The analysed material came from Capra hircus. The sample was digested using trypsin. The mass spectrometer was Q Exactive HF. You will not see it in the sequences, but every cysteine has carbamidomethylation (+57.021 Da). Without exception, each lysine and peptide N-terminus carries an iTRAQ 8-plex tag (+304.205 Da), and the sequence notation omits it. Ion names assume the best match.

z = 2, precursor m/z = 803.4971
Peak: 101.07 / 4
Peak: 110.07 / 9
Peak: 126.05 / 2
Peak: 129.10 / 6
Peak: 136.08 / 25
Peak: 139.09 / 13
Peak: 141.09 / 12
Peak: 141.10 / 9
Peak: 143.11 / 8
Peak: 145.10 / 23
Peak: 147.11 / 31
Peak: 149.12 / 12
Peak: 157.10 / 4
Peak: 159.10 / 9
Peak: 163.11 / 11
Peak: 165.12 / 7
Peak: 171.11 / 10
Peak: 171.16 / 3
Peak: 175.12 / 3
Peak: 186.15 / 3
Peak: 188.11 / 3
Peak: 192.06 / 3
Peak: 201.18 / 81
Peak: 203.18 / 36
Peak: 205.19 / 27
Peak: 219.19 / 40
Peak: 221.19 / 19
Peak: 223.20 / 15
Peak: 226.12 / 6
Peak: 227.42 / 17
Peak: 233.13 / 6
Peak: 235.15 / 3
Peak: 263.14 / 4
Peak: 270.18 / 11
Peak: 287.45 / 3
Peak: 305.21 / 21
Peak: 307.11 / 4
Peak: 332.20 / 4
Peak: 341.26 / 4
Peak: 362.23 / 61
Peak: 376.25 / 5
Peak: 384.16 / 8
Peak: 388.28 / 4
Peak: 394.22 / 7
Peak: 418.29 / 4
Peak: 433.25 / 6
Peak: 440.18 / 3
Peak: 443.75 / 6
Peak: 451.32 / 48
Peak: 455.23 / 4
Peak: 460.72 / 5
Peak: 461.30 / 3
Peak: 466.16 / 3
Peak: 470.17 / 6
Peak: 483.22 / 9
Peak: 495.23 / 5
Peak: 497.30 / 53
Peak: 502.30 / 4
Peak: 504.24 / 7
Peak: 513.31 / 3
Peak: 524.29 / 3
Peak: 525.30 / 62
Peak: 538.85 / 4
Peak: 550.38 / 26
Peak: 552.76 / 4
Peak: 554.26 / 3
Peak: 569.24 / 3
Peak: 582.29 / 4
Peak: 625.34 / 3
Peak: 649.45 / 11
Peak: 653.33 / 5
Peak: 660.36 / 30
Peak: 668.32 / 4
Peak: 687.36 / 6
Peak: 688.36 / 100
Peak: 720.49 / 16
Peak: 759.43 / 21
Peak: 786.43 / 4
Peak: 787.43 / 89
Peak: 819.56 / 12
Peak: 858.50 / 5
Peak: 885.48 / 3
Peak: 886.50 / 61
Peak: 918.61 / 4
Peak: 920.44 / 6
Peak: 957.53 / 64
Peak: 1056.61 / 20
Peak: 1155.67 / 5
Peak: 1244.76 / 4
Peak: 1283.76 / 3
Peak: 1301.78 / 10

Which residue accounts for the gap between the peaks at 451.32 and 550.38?
With a residue mass of 99.07, valine (V) matches the gap of 99.06.

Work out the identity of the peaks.
451.32 y1; 550.38 y2; 649.45 y3; 720.49 y4; 819.56 y5; 1244.76 y8; 362.23 b1; 525.30 b2; 688.36 b3; 787.43 b4; 886.50 b5; 957.53 b6; 1056.61 b7; 1155.67 b8; 497.30 a2; 660.36 a3; 759.43 a4; 858.50 a5; 171.11 int VA; 263.14 int YV; 270.18 int VVA; 136.08 Imm-Y; 305.21 tag ion

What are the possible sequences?
1) GYYVVAVVK (99%)

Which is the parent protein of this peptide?
Transferrin-like domain-containing protein (LOC102172488, A0A452EW27), residues 448 to 456 (shared; other genes: 3).

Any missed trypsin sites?
Zero missed sites.

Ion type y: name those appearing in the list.
y1, y2, y3, y4, y5 and y8.